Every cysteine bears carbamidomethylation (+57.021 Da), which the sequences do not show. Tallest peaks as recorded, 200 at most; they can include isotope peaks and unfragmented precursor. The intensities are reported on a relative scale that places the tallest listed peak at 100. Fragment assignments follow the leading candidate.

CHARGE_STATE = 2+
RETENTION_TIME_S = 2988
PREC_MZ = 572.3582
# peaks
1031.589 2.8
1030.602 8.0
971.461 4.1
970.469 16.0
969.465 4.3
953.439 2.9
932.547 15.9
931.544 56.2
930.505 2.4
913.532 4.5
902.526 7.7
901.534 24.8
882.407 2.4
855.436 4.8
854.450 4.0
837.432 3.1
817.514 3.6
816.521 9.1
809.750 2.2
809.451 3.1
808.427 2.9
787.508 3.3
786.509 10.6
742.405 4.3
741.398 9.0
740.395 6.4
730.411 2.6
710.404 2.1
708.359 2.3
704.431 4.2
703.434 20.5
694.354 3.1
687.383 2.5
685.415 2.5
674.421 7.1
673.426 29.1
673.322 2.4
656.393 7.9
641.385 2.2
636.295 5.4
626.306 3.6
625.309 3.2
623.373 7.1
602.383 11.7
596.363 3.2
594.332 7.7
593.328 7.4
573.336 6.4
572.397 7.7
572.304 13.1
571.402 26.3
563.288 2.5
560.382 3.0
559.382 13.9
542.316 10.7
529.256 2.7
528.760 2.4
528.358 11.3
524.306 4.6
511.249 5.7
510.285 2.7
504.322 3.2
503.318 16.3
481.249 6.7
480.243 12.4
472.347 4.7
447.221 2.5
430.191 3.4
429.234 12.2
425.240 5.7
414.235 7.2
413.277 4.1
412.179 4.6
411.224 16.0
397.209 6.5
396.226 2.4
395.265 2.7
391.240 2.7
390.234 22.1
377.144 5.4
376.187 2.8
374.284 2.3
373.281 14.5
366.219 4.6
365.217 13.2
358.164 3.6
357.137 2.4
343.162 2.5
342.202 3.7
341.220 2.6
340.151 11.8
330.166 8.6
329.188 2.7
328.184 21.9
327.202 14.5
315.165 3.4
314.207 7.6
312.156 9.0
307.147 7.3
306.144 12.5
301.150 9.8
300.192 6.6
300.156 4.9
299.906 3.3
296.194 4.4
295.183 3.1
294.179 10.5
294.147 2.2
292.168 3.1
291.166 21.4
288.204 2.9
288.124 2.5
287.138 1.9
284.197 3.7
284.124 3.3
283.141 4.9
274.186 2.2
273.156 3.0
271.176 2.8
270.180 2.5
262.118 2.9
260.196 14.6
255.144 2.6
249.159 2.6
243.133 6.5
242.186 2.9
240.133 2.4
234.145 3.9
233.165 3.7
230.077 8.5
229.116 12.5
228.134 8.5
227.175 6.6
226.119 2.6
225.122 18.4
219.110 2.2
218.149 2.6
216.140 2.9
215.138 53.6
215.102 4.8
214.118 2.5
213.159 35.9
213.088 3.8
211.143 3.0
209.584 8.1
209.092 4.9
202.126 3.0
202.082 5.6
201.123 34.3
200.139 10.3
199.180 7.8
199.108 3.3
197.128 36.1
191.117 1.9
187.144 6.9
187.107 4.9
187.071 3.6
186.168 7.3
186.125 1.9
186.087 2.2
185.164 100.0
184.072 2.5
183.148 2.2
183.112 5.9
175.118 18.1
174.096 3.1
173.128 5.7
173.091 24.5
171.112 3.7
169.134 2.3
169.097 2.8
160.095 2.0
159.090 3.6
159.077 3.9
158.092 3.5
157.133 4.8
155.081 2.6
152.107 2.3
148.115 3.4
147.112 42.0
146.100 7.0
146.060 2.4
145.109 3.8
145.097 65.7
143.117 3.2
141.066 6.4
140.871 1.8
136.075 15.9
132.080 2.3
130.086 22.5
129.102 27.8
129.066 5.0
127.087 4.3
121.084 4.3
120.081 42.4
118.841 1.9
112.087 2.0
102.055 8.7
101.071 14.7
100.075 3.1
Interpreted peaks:
y1 +K 147.112
y2 +S 234.145
y3 +G 291.166
y4 +V 390.234
y5 +L 503.318
y6 +V 602.383
y7 +T 703.434
y8 +L 816.521
y9 +D 931.544
y10 +V 1030.602
b2 +LV 213.159
b3 +D 328.184
b5 +LT 542.316
b6 +V 641.385
y1-18 129.102
y1-17 130.086
y3-18 273.156
y9-18 913.532
b5-18 524.306
b6-18 623.373
a2 185.164
a3 300.192
int(LVG) 270.180
int(LTV-18) 296.194
int(DLT-18) 312.156
int(LTV) 314.207
int(DLT) 330.166
int(TVLV) 413.277
int(VDLT) 429.234
y1 iso1 148.115
a2 iso1 186.168
y3 iso1 292.168
b3 iso1 329.188
y4 iso1 391.240
y5 iso1 504.322
y7 iso1 704.431
y9 iso1 932.547
Shortlist:
1. LVDLTVLVGSK (fairly high, 90%)
Error: +9.4 ppm; Intensity explained: 32%; Cleavages seen: 10 of 10; Measured neutral mass: 1142.702 Da

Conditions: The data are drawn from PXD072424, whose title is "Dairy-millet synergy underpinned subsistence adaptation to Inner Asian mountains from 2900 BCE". Palaeoproteomic analysis of archaeological human dental calculus from a long-used mountain cemetery, spanning about 3000 BCE to 1400 CE. It traces dairy consumption, including the milk species, over time alongside isotope evidence for millet consumption. Each run is calculus from one individual, with one individual injected twice. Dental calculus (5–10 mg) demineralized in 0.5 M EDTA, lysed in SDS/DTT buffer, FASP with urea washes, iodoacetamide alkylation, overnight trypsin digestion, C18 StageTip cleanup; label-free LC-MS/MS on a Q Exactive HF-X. Sample details: organism: Homo sapiens; material: dental calculus; extract: EDTA demineralization, FASP tryptic digest. enzyme=trypsin.